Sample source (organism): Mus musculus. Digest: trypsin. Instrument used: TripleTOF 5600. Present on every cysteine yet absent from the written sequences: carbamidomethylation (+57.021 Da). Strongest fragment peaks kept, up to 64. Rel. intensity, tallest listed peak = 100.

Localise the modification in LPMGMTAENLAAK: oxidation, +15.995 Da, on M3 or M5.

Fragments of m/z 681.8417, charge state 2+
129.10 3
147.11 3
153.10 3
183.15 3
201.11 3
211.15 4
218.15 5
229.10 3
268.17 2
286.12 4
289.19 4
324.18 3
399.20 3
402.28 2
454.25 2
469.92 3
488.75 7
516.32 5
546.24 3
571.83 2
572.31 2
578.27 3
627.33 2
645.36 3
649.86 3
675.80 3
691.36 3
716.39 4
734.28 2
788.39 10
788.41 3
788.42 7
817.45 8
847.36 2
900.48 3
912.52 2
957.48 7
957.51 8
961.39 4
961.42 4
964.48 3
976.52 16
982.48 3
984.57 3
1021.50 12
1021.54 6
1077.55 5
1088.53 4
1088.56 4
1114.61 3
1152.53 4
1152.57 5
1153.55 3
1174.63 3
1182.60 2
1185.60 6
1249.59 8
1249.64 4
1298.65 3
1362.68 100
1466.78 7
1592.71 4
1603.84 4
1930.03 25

M5 is the site: LPMGM(+15.99)TAENLAAK. b4 at 399.20, y9 at 964.48 and y10 at 1021.50 will fit M5 but will not fit M3.

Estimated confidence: 99%
What each peak is: 129.10: y1-H2O | 147.11: y1 | 183.15: a2 | 211.15: b2 | 218.15: y2 | 286.12: internal PMG | 289.19: y3 | 324.18: b3-H2O | 399.20: b4 | 516.32: y5 | 546.24: b5 | 645.36: y6 | 716.39: y7 | 817.45: y8 | 847.36: b8 | 900.48: y9-CH4SO | 961.42: b9 | 964.48: y9 | 1021.50: y10 | 1152.53: y11 | 1152.57: b12-CH4SO | 1185.60: y12-CH4SO | 1249.59: y12 | 1362.68: p